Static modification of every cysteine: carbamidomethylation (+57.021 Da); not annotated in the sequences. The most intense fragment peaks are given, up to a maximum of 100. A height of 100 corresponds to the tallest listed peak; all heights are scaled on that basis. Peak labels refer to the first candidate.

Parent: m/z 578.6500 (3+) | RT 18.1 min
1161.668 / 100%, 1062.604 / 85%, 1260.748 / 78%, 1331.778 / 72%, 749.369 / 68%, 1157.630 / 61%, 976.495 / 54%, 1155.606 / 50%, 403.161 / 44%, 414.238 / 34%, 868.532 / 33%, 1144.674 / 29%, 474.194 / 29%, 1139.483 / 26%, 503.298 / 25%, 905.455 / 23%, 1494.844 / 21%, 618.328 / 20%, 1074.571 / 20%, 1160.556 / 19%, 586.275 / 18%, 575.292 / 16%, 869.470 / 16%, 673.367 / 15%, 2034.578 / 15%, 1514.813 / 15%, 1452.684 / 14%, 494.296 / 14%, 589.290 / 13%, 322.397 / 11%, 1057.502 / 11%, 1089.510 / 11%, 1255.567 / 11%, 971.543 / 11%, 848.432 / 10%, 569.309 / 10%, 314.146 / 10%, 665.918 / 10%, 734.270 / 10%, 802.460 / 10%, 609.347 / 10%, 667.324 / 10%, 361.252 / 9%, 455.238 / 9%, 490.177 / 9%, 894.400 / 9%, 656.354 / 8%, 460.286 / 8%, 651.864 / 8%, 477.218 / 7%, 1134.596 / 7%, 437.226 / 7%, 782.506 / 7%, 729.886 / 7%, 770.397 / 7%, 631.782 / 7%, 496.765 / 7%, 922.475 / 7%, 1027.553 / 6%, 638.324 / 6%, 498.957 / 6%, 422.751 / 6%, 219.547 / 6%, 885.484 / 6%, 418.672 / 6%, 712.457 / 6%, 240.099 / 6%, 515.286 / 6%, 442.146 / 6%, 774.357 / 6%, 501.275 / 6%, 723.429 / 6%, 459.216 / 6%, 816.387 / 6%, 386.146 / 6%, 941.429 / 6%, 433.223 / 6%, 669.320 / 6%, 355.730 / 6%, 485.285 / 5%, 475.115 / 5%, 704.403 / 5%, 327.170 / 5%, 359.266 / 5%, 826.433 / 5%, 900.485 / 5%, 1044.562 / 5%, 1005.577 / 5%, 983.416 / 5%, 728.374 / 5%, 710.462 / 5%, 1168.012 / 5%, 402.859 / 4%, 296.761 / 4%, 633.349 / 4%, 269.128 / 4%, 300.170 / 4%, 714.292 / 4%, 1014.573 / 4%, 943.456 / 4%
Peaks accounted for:
m/z 710.46: y6+
m/z 355.73: y6++
m/z 868.53: y8+
m/z 1005.58: y9+
m/z 503.30: y9++
m/z 1062.60: y10+
m/z 1161.67: y11+
m/z 1260.75: y12+
m/z 1331.78: y13+
m/z 1494.84: y14+
m/z 240.10: b2+
m/z 403.16: b3+
m/z 474.19: b4+
m/z 477.22: b9++
m/z 494.30: y9-H2O++
Interpretation: [-18.0106]-EQYAVVGHSAHIVTLK
Conf.: moderate, 75%
Competing matches: none
Neutral mass: 1732.928 Da

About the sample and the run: Organism(s): Homo sapiens. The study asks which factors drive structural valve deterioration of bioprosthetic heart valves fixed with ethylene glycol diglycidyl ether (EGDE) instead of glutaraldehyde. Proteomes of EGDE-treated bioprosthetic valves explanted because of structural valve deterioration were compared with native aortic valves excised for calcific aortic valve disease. Protease used: trypsin. For these measurements the instrument was maXis.